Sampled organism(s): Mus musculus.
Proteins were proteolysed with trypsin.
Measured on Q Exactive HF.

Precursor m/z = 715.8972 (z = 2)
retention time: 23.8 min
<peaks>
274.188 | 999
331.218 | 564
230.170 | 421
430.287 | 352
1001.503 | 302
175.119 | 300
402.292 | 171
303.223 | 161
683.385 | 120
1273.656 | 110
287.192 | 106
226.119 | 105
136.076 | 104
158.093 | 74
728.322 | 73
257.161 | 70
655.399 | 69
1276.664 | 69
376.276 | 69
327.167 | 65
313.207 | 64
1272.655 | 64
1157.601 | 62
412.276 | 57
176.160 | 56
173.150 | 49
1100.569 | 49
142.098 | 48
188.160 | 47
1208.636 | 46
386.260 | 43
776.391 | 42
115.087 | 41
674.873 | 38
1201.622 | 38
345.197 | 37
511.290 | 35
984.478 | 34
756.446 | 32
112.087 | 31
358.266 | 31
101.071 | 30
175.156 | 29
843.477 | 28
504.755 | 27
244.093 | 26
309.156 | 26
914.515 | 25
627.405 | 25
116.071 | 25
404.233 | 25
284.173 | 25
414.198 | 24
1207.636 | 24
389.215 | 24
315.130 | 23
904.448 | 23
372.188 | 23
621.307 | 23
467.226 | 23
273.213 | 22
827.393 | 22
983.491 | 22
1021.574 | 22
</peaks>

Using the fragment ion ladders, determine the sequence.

The precursor, m/z 715.8972 with charge state 2+, has neutral mass 1429.780 Da.

In the y series, reading runs from the C-terminus and begins at water plus a proton (19.018):
y1 175.119: +156.101 = R
y2 274.188: +99.069 = V
y3 389.215: +115.027 = D
y? 776.391: +387.176 = a stretch of undetermined residues
y? 904.448: +128.057 = Q
y? 1001.503: +97.055 = P
y? 1100.569: +99.066 = V
Gap between the last y ion and the whole peptide (MH+): 330.22 = T with the terminal +229.16

b series, N-terminal residue first, counted from a proton (1.007):
b1 331.218: +330.211 = T with the terminal +229.16
b2 430.287: +99.069 = V
b4 655.399: +225.112 = a mass that would fit P + Q
b5 756.446: +101.047 = T
b6 843.477: +87.031 = S
b7 914.515: +71.038 = A
b9 1157.601: +243.086 = a mass that would fit D + Q, or E + N, or G + W
From the last b ion to the whole peptide (MH+ - H2O): 255.18 = a mass that would fit R + V

Joining the ladders at b 914.515 and y 389.215: 128.06 = Q

The sequence assigned to this spectrum is (+229.16)-TVPQTSAQDVR, and its computed mass is 1429.773 Da.

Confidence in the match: confident
Fragment assignments:
y1: 175.12
y2: 274.19
y3: 389.22
y7: 776.39
y8: 904.45
y9: 1001.50
y10: 1100.57
b1: 331.22
b2: 430.29
b4: 655.40
b5: 756.45
b6: 843.48
b7: 914.52
b9: 1157.60
y1-NH3: 158.09
y2-NH3: 257.16
y3-NH3: 372.19
y9-H2O: 983.49
y9-NH3: 984.48
b2-H2O: 412.28
a1: 303.22
a2: 402.29
a4: 627.41
internal PQ: 226.12
internal QD: 244.09
internal PQT-H2O: 309.16
internal AQD: 315.13
internal PQT: 327.17
internal PQTS: 414.20
imm. Q: 101.07
imm. R-NH3: 112.09
whole tag: 230.17